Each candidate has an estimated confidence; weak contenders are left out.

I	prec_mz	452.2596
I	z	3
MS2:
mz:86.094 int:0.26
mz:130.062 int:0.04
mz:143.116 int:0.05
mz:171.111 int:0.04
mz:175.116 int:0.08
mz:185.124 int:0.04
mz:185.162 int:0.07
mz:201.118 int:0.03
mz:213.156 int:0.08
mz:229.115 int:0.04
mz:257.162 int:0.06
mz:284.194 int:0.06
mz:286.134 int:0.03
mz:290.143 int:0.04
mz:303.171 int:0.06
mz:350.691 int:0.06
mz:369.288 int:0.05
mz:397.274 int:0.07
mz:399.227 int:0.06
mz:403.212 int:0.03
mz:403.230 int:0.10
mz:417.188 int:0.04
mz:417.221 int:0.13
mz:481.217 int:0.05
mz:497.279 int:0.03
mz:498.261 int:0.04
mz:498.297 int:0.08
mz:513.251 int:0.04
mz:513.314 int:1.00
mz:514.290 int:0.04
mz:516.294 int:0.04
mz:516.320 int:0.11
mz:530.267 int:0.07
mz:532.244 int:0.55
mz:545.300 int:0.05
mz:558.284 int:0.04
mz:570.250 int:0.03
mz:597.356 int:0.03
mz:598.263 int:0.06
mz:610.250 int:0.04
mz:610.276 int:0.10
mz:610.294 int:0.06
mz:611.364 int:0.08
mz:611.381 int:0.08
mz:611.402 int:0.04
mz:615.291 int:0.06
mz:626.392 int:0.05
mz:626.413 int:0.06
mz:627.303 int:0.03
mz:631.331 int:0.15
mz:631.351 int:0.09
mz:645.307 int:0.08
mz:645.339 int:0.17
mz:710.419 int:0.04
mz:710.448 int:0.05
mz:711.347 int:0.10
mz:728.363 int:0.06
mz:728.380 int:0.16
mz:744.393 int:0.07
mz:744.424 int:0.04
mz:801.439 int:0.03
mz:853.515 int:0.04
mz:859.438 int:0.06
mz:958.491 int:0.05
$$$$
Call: LVAIVDVIDQNR
ID confidence: 99%
Modified residues: none | Chemical formula: C59H103N17O19 | Error: -3.4 ppm | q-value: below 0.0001 | Protein: Large ribosomal subunit protein eL14 (RPL14, P50914) | Residues the ladder does not order: L1-V2, Q10-N11
Fragment annotation: 86.09 [imm(L/I)], 175.12 [y1+], 185.16 [a2+], 213.16 [b2+], 284.19 [b3+], 397.27 [b4+], 417.22 [y3+], 532.24 [y4+], 611.38 [b6+], 645.34 [y5+], 710.45 [b7+], 744.39 [y6+], 859.44 [y7+], 958.49 [y8+]

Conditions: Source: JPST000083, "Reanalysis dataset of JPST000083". Sample source (organism): Homo sapiens. The sample: strain: 414C2 induced pluripotent stem cell line; material: cells. Proteolysis: trypsin. Data were collected on TripleTOF 5600.